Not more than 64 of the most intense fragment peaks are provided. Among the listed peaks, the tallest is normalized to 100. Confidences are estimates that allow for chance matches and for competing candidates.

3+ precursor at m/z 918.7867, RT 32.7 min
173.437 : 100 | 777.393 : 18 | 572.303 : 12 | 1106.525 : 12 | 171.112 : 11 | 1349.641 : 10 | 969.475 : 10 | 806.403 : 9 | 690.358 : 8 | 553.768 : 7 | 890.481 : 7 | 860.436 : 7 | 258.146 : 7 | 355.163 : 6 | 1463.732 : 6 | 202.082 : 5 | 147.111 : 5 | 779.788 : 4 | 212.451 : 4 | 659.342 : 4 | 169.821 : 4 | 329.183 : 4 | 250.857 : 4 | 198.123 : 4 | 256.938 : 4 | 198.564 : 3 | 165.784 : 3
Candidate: AVSNSTM(ox)TNIGSIIGSVHYFSPEQAK
Estimated confidence: probable, 90%
Molecular formula: C119H188N32O41S
Precursor error: +1.9 ppm
Matched intensity: 38%
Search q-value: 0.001
Organism: Clostridioides difficile
Precursor neutral mass: 2753.338 Da
Order not fixed by the main ion series: A1-V2, N4-I10, G11-I14, G15-V17, P22-A25
Interpreted peaks:
173.437 : 100 n/a | 777.393 : 18 n/a | 572.303 : 12 y_5 | 1106.525 : 12 y_9 | 171.112 : 11 b_2 | 1349.641 : 10 y_12 | 969.475 : 10 y_8 | 806.403 : 9 y_7 | 690.358 : 8 n/a | 553.768 : 7 y_9^2 | 890.481 : 7 n/a | 860.436 : 7 y_16^2 | 258.146 : 7 b_3 | 355.163 : 6 b_4-NH3 | 1463.732 : 6 n/a | 202.082 : 5 n/a | 147.111 : 5 y_1 | 779.788 : 4 n/a | 212.451 : 4 n/a | 659.342 : 4 y_6 | 169.821 : 4 n/a | 329.183 : 4 y_3-NH3 | 250.857 : 4 n/a | 198.123 : 4 n/a | 256.938 : 4 n/a | 198.564 : 3 n/a | 165.784 : 3 n/a

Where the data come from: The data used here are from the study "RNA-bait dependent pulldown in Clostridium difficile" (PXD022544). The material is from Clostridioides difficile 630. Experimental condition: strain: 630; material: cell lysate; extract: RNA-bait pull-down eluate (streptavidin beads). Peptides were generated by digestion with trypsin. Mass spectrometer: Orbitrap Fusion. Fragmentation method: HCD.